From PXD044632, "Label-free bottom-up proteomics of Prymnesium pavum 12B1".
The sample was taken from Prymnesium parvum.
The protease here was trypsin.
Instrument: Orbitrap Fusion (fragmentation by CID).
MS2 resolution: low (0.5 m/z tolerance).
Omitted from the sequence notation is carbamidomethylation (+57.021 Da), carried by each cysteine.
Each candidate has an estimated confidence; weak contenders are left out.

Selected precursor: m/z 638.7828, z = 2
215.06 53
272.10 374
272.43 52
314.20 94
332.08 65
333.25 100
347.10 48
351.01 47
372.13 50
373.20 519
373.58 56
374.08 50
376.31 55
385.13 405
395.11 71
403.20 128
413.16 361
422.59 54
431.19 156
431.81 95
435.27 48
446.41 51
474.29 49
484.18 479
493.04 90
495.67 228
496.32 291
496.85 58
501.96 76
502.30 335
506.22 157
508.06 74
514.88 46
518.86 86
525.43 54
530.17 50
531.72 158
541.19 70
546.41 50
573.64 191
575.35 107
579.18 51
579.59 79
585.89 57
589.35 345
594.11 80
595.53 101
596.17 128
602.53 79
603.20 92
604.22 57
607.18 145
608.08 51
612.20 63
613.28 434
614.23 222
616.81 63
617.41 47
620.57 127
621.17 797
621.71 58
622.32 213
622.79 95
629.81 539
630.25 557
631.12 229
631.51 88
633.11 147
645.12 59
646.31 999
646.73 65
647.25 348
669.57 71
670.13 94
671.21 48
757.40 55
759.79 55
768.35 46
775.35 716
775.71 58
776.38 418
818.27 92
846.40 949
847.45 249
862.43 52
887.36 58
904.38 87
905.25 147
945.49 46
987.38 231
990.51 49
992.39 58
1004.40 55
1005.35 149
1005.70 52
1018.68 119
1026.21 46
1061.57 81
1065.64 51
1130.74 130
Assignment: ESDVAEGSETPR (99%)
Mods: none
Chemical formula: C50H81N15O24
Calculated mass: 1275.5579 Da
Precursor error: -5.4 ppm
Intensity explained: 46%
Bonds covered: 8 of 11
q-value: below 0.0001
Source protein: Myb-like domain-containing protein (AB1Y20_014870, A0AB34JZ47)
Position in protein: 466-477
Organism: Prymnesium parvum
Neutral mass: 1275.551 Da
Fragment annotation: y2+ (272.10), b3+ (332.08), y3+ (373.20), a4+ (403.20), b4-H2O+ (413.16), b4+ (431.19), a5+ (474.29), b5-H2O+ (484.18), y4+ (502.30), y5+ (589.35), b6-H2O+ (613.28), b6-H2O+ 13C (614.23), precursor-H2O++ (630.25), y6+ (646.31), y7+ (775.35), y8+ (846.40), y8+ 13C (847.45), b9+ (904.38), y9+ (945.49), b10-H2O+ (987.38), b10+ (1005.35)